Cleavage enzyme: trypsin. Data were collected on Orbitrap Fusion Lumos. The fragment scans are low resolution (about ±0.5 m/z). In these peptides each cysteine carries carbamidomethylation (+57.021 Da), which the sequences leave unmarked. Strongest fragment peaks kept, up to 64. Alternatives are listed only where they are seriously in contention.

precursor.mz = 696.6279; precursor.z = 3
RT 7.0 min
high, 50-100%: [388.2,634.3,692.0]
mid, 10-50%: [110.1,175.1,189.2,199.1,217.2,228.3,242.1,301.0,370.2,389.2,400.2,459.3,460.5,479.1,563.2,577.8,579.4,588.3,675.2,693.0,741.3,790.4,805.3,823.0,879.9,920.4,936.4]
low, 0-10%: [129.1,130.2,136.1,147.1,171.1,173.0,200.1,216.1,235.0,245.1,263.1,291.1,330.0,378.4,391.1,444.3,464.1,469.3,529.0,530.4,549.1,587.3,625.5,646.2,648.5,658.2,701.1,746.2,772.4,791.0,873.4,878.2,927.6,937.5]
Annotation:
* 110.1 = H immonium
* 129.1 = y1-H2O
* 147.1 = y1
* 216.1 = y2-H2O
* 235.0 = a2
* 245.1 = b2-H2O
* 263.1 = b2
* 291.1 = y3
* 370.2 = y4-H2O
* 388.2 = y4
* 389.2 = y4+i
* 400.2 = b3
* 459.3 = y5
* 469.3 = y9^2
* 549.1 = y10^2
* 563.2 = b4
* 588.3 = y6
* 675.2 = y7
* 772.4 = y8-H2O
* 790.4 = y8
* 805.3 = b6
* 920.4 = b7
Suggested sequence: YVHYEIDACM[Oxidation]DSEAPGSK [confident, 99%]
Formula: C88H130N22O33S2 | Share of listed intensity explained: 39% | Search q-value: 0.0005 | Measured neutral mass: 2086.862 Da | Order not fixed by the main ion series: Y1-V2, E5-I6, G16-S17